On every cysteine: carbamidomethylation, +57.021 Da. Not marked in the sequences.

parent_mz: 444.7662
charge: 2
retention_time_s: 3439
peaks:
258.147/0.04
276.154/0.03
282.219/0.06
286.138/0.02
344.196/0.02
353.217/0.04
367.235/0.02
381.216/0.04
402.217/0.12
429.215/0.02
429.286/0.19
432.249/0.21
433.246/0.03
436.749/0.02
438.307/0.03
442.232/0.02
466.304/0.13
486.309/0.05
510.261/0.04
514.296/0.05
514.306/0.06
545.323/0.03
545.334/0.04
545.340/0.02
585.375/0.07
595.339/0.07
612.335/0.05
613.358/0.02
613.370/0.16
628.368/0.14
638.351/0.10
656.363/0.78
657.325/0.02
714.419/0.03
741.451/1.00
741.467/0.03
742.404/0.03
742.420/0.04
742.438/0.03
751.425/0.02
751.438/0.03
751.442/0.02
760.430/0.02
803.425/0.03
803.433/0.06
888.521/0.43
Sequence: FIT[Dehydrated]LGVEK - 90%
Formula: C43H69N9O11
Intensity explained: 53%
Cleavages seen: 7 of 7
From protein: Capsid and scaffold protein (A0A6M4B771)
Observed mass: 887.518 Da
Identified fragments:
* 276.154 = y2
* 432.249 = y4
* 545.334 = y5
* 628.368 = y6
* 741.451 = y7
* 344.196 = b3
* 514.306 = b5
* 613.370 = b6
* 742.420 = b7
* 258.147 = y2-18
* 486.309 = a5
* 585.375 = a6
* 714.419 = a7
* 888.521 = p
* 286.138 = internal-GVE
* 353.217 = internal-T[Dehydrated]LGV
* 367.235 = internal-IT[Dehydrated]LG

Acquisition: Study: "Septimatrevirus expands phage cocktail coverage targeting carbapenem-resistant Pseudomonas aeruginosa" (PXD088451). The protease here was trypsin. The experiment used timsTOF HT as its mass spectrometer.